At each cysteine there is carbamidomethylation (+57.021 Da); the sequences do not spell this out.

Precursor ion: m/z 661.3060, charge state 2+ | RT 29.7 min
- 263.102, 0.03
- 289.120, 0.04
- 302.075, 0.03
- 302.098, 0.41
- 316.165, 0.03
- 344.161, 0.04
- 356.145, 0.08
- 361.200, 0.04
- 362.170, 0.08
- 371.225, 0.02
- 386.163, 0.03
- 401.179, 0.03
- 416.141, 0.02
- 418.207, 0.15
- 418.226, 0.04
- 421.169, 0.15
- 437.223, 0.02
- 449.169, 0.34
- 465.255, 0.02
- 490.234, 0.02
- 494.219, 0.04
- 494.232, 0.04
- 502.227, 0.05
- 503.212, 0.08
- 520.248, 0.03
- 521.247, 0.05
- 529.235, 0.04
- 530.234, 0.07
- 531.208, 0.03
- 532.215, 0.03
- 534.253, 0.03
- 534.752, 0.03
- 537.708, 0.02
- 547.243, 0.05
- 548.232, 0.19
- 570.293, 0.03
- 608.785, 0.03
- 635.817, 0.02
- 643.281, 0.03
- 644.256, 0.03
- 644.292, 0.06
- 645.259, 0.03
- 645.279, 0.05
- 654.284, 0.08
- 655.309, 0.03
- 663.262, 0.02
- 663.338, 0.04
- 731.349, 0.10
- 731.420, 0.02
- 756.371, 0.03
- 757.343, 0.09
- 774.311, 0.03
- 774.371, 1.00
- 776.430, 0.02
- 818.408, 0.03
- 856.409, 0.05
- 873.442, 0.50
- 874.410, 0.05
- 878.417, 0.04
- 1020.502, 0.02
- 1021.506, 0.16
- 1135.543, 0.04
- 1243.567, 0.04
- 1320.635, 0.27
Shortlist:
1. DADFVLNENER (fair, 65%)
2. DADFVINENER (speculative, 30%)
Measured neutral mass: 1320.597 Da
What each peak is (best match): {"263.102": "int DF", "302.098": "b3", "362.170": "int DFV", "401.179": "y3-17", "418.207": "y3", "421.169": "a4", "437.223": "y7^2", "449.169": "b4", "529.235": "y4-18", "530.234": "b5-18", "547.243": "y4", "548.232": "b5", "643.281": "y5-18", "644.256": "y5-17", "756.371": "y6-18", "757.343": "b7-18", "774.371": "y6", "856.409": "y7-17", "873.442": "y7", "1020.502": "y8", "1135.543": "y9"}

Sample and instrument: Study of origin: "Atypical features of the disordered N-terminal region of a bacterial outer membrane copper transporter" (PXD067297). The sample analysed here came from Caulobacter vibrioides NA1000. Sample details: strain: NA1000; medium: PYE. enzyme=trypsin. Measurements were performed with timsTOF Pro as the instrument.